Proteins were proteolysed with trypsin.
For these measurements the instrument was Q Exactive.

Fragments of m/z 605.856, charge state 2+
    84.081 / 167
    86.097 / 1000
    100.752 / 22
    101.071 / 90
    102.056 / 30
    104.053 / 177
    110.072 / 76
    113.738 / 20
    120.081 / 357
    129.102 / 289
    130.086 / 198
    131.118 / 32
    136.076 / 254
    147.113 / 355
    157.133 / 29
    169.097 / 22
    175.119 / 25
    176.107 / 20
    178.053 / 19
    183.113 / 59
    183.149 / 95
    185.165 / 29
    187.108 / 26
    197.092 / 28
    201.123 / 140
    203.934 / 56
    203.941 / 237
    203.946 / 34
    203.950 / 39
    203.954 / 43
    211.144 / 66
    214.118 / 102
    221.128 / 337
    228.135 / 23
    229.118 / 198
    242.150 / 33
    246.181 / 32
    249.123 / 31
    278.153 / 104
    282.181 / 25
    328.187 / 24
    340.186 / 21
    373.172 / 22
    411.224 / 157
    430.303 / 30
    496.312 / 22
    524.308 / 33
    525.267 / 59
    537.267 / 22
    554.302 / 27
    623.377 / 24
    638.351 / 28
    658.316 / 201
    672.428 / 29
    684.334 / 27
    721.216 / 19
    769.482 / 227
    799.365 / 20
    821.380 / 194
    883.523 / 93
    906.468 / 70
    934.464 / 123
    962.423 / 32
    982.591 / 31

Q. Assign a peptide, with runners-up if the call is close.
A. LDVNPIEAIVK
Estimated confidence: 99%

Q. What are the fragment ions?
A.
84.081  imm(K-NH3)
86.097  imm(L/I)
102.056  imm(E)
129.102  y1-H2O
130.086  y1-NH3
147.113  y1
201.123  a2
229.118  b2
246.181  y2
328.187  b3
340.186  internal PIE
411.224  internal PIEA
430.303  y4
524.308  internal PIEAI
623.377  internal PIEAIV
672.428  y6
769.482  y7
883.523  y8
982.591  y9
Likely also present: TFYDFFQDK (2+, m/z 605.77): b2 249.123, y4 537.267, y5 684.334, y6 799.365, y7 962.423